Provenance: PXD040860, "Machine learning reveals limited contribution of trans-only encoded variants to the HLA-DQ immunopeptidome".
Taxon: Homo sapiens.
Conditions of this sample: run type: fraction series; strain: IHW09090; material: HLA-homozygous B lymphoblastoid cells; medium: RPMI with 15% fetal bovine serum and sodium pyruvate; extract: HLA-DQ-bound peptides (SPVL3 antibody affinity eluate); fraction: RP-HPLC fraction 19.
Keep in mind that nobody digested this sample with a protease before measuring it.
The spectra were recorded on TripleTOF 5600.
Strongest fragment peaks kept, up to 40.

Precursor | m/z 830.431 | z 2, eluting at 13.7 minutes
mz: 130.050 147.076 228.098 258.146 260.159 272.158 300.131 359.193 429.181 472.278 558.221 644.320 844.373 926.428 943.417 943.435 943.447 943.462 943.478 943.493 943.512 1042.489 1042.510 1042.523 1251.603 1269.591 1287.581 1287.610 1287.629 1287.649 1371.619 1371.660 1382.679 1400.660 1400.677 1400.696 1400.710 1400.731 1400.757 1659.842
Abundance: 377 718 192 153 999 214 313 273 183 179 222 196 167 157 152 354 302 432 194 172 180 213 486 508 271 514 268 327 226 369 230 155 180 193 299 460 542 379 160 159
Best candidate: NSQEEKAGVVSTGLIQ (prob. 90%)
Modifications: none
Share of listed intensity explained: 44%
Bonds covered: 6 of 15
Protein match: HLA class II histocompatibility antigen, DR beta 5 chain (HLA-DRB5, Q30154)
Position in protein: 163-178
Taxon: Homo sapiens
Order not shown by the fragments: N1-G8, S11-G13
Fragment annotation: 130.05 = y1-NH3 | 147.08 = y1 | 258.15 = internal-EK | 260.16 = y2 | 272.16 = internal-TGL | 359.19 = internal-STGL | 844.37 = b8 | 943.45 = b9 | 1042.51 = b10 | 1269.59 = b13-H2O | 1287.61 = b13 | 1382.68 = b14-H2O | 1400.70 = b14 | 1659.84 = precursor